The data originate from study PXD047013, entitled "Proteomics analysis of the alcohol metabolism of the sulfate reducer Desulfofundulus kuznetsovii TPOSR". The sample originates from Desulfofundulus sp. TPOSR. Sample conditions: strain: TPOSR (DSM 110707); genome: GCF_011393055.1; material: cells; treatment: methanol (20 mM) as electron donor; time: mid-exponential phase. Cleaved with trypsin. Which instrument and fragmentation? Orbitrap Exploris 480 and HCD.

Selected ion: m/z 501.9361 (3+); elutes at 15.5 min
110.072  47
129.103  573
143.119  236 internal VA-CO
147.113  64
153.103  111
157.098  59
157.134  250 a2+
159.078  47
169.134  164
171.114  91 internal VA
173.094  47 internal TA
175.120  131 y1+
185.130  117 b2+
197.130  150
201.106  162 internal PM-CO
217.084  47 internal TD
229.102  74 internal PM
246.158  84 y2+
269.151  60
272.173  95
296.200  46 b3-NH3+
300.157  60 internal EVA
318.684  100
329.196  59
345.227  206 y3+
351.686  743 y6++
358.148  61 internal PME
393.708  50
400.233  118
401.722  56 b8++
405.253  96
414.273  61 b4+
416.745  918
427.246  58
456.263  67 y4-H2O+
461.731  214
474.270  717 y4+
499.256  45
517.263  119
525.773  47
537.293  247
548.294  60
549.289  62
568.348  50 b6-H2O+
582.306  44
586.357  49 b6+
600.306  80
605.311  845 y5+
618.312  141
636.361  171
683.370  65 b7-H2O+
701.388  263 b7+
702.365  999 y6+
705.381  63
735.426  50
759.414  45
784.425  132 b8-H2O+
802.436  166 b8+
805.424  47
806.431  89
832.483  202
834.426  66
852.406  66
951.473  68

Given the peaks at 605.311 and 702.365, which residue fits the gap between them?
The peaks are 97.054 apart, matching proline (P) with residue mass 97.053.

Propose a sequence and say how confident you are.
ALKTATDTPMEVAR, 99%

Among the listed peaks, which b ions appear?
b2, b4, b6, b7 and b8.